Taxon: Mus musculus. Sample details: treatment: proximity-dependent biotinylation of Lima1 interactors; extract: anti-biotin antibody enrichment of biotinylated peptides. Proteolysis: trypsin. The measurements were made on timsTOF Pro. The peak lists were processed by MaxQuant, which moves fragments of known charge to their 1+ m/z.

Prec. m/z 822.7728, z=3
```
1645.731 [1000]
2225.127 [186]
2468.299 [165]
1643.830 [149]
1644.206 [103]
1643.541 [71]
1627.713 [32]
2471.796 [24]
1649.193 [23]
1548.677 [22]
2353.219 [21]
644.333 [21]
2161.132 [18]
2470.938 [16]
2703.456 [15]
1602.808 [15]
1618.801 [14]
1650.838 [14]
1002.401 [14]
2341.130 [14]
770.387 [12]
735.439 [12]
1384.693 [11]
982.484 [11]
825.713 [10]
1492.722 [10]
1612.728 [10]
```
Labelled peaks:
y6 735.439
b12 1384.693
b14 1618.801
y19-CH4SO 2161.132
y19 2225.127
y20 2353.219
Rank 1: IKPEM[Oxidation]IGHYLGEFSITYKPVK (75%) or other (25%)